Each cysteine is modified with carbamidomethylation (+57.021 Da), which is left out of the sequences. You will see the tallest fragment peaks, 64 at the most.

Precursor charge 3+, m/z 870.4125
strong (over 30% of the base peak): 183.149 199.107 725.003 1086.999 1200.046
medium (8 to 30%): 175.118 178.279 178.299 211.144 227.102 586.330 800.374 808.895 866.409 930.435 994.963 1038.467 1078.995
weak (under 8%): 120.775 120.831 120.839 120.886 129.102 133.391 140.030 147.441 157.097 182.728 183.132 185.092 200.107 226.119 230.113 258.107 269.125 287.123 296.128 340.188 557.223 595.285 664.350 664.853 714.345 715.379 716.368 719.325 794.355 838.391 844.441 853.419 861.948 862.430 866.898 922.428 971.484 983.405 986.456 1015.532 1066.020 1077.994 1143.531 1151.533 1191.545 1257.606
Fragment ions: y1 +R 175.118, y6 586.330, y7 +E 715.379, y10 +AGQ 971.484, y13++ +SLR 664.350, y15++ +CE 808.895, y16++ +D 866.409, y17++ +Q 930.435, y18++ +E 994.963, y19++ +S 1038.467, y20++ +P 1086.999, y21++ +E 1151.533, y22++ +P 1200.046, b2 +PL 211.144, y15-NH3++ 800.374, y18-NH3++ 986.456, y20-H2O++ 1077.994, y22-NH3++ 1191.545, a2 183.149, internal VG-CO 129.102, internal VG 157.097, internal PS 185.092, internal PE-CO 199.107, internal PE 227.102, internal EQ-CO 230.113, internal EQ 258.107, internal LPE 340.188, internal PSEQD 557.223, y13++ M+1 664.853
Suggested sequence: PLPEPSEQDCESLRAGQEPSVGAR (99%)
Chemical formula: C107H173N33O41S; Calculated monoisotopic mass: 2608.2187 Da; Taxon: Mus musculus

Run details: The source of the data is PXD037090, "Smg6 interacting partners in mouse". This sample is of Mus musculus origin. Conditions of this sample: material: chromatoid body from testis; genotype: control (Smg6 floxed, Ngn3-Cre negative); extract: DDX4 immunoprecipitation (chromatoid body isolation). Digested with trypsin. The instrument in this experiment was LTQ Orbitrap Elite; ions were fragmented by HCD.